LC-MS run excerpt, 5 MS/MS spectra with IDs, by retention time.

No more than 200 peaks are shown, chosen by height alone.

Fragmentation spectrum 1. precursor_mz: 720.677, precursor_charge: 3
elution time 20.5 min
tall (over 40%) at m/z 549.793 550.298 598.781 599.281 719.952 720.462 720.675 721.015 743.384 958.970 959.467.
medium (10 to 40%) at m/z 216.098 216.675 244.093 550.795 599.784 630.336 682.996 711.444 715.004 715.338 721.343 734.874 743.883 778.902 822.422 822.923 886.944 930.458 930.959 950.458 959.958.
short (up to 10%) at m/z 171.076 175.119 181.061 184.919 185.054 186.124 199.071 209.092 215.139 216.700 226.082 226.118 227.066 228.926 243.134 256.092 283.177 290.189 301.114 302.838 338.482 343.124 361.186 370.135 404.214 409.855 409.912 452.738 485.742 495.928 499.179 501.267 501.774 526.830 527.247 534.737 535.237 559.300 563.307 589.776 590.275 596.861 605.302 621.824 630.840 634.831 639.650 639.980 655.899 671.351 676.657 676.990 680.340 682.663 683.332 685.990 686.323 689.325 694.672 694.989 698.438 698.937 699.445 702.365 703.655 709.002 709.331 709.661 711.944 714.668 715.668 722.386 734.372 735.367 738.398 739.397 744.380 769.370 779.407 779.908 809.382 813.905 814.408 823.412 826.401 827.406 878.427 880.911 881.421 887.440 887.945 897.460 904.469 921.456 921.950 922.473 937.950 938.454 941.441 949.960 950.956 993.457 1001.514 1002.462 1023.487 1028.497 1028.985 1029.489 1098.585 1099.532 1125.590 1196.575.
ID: NEGSESAPEGQAQQRRPYR (99%)
PTMs: none
Bond coverage: 9 of 18
Matched peaks: [(721.015, "p 3+ isotope"), (720.675, "p 3+"), (958.970, "y17 2+"), (959.467, "y17 2+ isotope"), (743.384, "y12 2+"), (822.422, "y14 2+"), (743.883, "y12 2+ isotope"), (715.004, "p-NH3 3+"), (822.923, "y14 2+ isotope"), (244.093, "b2"), (715.338, "p-NH3 3+ isotope"), (886.944, "y15 2+"), (216.098, "a2"), (778.902, "y13 2+"), (950.458, "y17-NH3 2+"), (734.874, "y12-NH3 2+"), (630.336, "y10 2+"), (930.959, "y16 2+ isotope"), (930.458, "y16 2+"), (682.996, "y18 3+ isotope"), (950.956, "y17-NH3 2+ isotope"), (779.407, "y13 2+ isotope"), (949.960, "y17-H2O 2+"), (639.650, "y17 3+"), (887.440, "y15 2+ isotope"), (744.380, "y12 2+ 2nd isotope"), (301.114, "b3"), (714.668, "p-H2O 3+"), (639.980, "y17 3+ isotope"), (226.082, "b2-H2O"), (813.905, "y14-NH3 2+"), (878.427, "y15-NH3 2+"), (683.332, "y18 3+ 2nd isotope"), (814.408, "y14-NH3 2+ isotope"), (630.840, "y10 2+ isotope"), (715.668, "p-NH3 3+ 2nd isotope"), (779.908, "y13 2+ 2nd isotope"), (682.663, "y18 3+"), (921.950, "y16-H2O 2+ isotope"), (1023.487, "y18 2+"), (175.119, "y1"), (921.456, "y16-H2O 2+"), (370.135, "b4-H2O"), (621.824, "y10-NH3 2+"), (499.179, "b5-H2O"), (887.945, "y15 2+ 2nd isotope"), (993.457, "b18 2+"), (227.066, "b2-NH3")]

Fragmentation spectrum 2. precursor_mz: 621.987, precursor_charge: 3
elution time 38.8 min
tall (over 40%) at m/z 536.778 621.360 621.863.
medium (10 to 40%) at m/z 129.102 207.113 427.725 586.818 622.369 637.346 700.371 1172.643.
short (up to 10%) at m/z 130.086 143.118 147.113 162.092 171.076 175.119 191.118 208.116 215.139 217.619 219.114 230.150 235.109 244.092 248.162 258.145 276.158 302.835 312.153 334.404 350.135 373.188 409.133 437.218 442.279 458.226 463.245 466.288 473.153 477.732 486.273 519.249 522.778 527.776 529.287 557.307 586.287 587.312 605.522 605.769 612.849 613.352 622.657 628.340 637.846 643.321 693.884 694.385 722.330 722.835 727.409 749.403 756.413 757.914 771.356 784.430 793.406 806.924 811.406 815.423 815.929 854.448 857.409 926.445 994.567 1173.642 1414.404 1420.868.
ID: SFDQLTPEESKERLGK (90%)
PTMs: none
Bond coverage: 6 of 15
Matched peaks: [(207.113, "a2"), (586.818, "y10 2+"), (637.346, "y11 2+"), (129.102, "y1-H2O"), (815.423, "y14 2+"), (637.846, "y11 2+ isotope"), (235.109, "b2"), (815.929, "y14 2+ isotope"), (749.403, "y13-NH3 2+"), (147.113, "y1"), (693.884, "y12 2+"), (208.116, "a2 isotope"), (757.914, "y13 2+"), (694.385, "y12 2+ isotope"), (458.226, "int. DQLT"), (130.086, "y1-NH3"), (350.135, "b3"), (628.340, "y11-H2O 2+"), (529.287, "y9-H2O 2+")]

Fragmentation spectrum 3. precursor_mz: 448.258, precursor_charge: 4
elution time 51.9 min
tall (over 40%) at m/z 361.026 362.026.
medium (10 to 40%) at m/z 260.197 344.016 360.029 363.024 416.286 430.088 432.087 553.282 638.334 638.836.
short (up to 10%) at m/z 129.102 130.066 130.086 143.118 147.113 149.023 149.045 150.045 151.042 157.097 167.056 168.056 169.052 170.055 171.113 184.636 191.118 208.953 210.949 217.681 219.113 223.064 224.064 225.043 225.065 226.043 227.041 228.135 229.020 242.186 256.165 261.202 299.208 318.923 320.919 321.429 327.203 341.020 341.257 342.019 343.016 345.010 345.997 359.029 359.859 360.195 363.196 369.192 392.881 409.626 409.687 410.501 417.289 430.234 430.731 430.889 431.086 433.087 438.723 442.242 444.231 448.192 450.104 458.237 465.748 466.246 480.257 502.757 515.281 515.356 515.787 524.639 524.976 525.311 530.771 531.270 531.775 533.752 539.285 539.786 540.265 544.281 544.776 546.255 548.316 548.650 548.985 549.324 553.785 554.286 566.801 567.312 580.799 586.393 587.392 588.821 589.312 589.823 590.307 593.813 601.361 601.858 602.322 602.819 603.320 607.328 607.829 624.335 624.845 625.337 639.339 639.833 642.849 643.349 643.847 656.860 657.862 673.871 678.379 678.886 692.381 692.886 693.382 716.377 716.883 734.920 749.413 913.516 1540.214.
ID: FAVRDMRQTVAVGVIK (99%)
PTMs: none
Bond coverage: 12 of 15
Matched peaks: [(638.334, "b11 2+"), (416.286, "y4"), (553.282, "b9 2+"), (260.197, "y2"), (638.836, "b11 2+ isotope"), (589.312, "b5"), (147.113, "y1"), (129.102, "y1-H2O"), (602.819, "b10 2+"), (553.785, "b9 2+ isotope"), (603.320, "b10 2+ isotope"), (130.086, "y1-NH3"), (586.393, "y6"), (639.339, "b11 2+ 2nd isotope"), (515.356, "y5"), (548.316, "y15 3+"), (544.281, "b9-H2O 2+"), (548.650, "y15 3+ isotope"), (716.377, "b13 2+"), (417.289, "y4 isotope"), (191.118, "a2"), (524.976, "y14 3+ isotope"), (369.192, "b9 3+"), (524.639, "y14 3+"), (554.286, "b9 2+ 2nd isotope"), (716.883, "b13 2+ isotope"), (442.242, "int. AVRD"), (219.113, "b2"), (587.392, "y6 isotope"), (548.985, "y15 3+ 2nd isotope"), (228.135, "int. AVG"), (256.165, "int. VGV"), (242.186, "y2-H2O"), (502.757, "b8 2+"), (327.203, "int. VAVG"), (261.202, "y2 isotope"), (593.813, "b10-H2O 2+"), (525.311, "y14 3+ 2nd isotope"), (341.257, "y3-H2O"), (549.324, "y15 3+ 3rd isotope"), (601.858, "y11 2+ isotope"), (601.361, "y11 2+"), (438.723, "b7 2+")]

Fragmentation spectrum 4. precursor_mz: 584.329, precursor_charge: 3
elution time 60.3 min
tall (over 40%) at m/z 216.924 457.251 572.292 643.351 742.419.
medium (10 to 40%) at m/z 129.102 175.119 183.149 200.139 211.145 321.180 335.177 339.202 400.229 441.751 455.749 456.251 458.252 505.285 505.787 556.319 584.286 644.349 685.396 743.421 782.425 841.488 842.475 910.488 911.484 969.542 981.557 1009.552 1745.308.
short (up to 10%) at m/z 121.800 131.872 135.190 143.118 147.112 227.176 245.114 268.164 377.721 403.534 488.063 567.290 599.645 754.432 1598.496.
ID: GGRGPFPLQVVSVGGPAR (99%)
PTMs: none
Bond coverage: 10 of 17
Matched peaks: [(643.351, "y7"), (457.251, "y5"), (742.419, "y8"), (572.292, "b6"), (910.488, "b9"), (841.488, "y9"), (455.749, "b9 2+"), (335.177, "b7 2+"), (400.229, "y4"), (644.349, "y7 isotope"), (556.319, "y6"), (969.542, "y10"), (339.202, "int. PLQ"), (175.119, "y1"), (505.285, "b10 2+"), (743.421, "y8 isotope"), (456.251, "b9 2+ isotope"), (1009.552, "b10"), (782.425, "b8"), (911.484, "b9 isotope"), (981.557, "a10"), (183.149, "int. PL-CO"), (458.252, "int. RGPF"), (505.787, "b10 2+ isotope"), (211.145, "int. PL"), (754.432, "a8")]

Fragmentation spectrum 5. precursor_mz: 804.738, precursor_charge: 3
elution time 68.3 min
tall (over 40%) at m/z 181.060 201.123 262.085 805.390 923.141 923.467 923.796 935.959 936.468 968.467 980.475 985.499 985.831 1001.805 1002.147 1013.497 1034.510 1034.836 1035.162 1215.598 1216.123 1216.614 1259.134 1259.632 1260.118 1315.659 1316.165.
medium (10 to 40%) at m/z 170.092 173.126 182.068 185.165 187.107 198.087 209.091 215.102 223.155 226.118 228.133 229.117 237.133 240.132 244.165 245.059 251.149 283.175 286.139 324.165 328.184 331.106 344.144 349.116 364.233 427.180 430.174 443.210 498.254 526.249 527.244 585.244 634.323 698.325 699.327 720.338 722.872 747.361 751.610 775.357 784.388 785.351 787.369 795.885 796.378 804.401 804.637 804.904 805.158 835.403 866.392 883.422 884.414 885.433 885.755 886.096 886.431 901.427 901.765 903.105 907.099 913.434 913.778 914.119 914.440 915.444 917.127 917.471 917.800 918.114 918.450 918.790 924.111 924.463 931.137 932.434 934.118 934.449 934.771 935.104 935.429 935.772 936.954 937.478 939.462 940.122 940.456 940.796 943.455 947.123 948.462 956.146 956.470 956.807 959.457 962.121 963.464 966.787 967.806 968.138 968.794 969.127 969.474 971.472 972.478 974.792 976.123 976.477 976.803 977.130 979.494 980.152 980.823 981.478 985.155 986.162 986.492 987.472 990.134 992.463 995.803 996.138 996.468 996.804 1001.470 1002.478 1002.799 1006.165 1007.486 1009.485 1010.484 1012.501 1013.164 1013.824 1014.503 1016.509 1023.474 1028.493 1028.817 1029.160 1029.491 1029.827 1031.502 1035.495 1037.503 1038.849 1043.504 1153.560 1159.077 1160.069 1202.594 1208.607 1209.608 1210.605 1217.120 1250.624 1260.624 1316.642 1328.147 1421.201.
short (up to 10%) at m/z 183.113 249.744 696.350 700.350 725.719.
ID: VDIDVPDVDVHGPDWHLKMPK (90%)
PTMs: none
Bond coverage: 7 of 20
Matched peaks: [(936.468, "y16 2+ isotope"), (985.499, "y17 2+"), (1034.510, "y18-NH3 2+"), (935.959, "y16 2+"), (968.467, "b9"), (215.102, "b2"), (443.210, "b4"), (1209.608, "y10 isotope"), (1210.605, "y10 2nd isotope"), (244.165, "y2"), (1208.607, "y10"), (976.477, "y17-H2O 2+"), (187.107, "a2"), (1037.503, "y8-NH3"), (940.456, "a9"), (835.403, "b8-H2O"), (969.474, "b9 isotope"), (722.872, "y12 2+"), (328.184, "b3")]

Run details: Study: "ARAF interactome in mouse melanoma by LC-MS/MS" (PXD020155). Organism: Mus musculus. The sample: strain: NRAS-mutated mouse melanoma cells; material: cultured melanoma cells; medium: HAM F-12 with 10% fetal bovine serum; extract: anti-ARAF immunoprecipitation, on-bead tryptic digest. The digesting enzyme was trypsin. Fragment spectra were generated by HCD and measured on Q Exactive HF-X.